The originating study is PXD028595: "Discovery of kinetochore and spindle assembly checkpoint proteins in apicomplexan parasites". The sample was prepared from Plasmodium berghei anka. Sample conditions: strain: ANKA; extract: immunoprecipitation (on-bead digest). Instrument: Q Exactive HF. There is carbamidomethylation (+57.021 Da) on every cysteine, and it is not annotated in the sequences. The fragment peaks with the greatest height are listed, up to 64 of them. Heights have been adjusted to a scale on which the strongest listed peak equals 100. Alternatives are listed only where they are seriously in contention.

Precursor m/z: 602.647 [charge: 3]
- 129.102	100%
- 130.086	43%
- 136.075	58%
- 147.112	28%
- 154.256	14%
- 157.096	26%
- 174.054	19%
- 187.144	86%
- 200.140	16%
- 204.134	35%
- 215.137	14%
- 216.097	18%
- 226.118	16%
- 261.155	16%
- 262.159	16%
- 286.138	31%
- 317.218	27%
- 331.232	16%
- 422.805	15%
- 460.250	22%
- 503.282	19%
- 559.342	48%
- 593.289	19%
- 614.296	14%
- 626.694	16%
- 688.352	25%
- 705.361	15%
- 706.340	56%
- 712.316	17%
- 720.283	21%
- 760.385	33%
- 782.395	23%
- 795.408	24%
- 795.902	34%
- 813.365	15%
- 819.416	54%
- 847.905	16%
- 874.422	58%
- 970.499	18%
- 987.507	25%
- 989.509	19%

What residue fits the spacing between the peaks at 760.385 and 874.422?
That is a gap of 114.037, so it matches asparagine (N) (residue mass 114.043).

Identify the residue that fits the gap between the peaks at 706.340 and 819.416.
The two peaks differ by 113.076; this matches leucine or isoleucine (L/I), residue mass 113.084.

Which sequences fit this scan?
1. YKEN[+0.9840]GIILNEQEINK [0.99]

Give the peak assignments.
[(147.112, "y1+"), (261.155, "y2+"), (503.282, "y4+"), (760.385, "y6+"), (874.422, "y7+"), (987.507, "y8+"), (706.340, "b6+"), (819.416, "b7+"), (129.102, "y1-H2O+"), (130.086, "y1-NH3+"), (286.138, "int. N[+0.9840]GI"), (136.075, "immonium Y")]

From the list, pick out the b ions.
b6 and b7.

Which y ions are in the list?
y1, y2, y4, y6, y7 and y8.

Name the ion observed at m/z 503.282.
Peak m/z 503.282 -> y4+: the last 4 residues (EINK), charge 1+.